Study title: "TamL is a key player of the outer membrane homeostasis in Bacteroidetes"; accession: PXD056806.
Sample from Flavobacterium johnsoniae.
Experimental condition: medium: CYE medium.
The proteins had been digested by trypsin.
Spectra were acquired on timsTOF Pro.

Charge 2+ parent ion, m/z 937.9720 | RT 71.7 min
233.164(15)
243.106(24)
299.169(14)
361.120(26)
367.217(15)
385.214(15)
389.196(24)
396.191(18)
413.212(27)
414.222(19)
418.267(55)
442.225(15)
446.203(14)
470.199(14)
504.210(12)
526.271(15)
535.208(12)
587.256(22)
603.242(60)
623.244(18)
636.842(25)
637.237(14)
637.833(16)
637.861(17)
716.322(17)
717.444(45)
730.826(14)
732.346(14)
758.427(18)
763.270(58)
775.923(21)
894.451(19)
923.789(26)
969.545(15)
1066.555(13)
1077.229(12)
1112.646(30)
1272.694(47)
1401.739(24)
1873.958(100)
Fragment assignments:
m/z 299.169: internal-QGI
m/z 361.120: b3
m/z 418.267: y4
m/z 603.242: b5
m/z 636.842: y12++
m/z 717.444: y7
m/z 763.270: b6
m/z 1112.646: y11
m/z 1272.694: y12
m/z 1401.739: y13
Ranked matches: {"AC(cam)EIEC(cam)PQGISVLSIAK": "highly likely, 90%"}
Formula: C79H135N21O27S2
Calculated monoisotopic mass: 1873.9278 Da
Precursor mass error: +0.9 ppm
Intensity explained: 39%
Bond coverage: 6 of 16
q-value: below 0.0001
Protein: Succinate dehydrogenase / fumarate reductase iron-sulfur subunit (SAMN05444388_104259, A0A1M6UT79)
Species: Flavobacterium johnsoniae
Precursor neutral mass: 1873.929 Da
Order taken from the database: A1-E3, P7-I10, S11-L13, S14-K17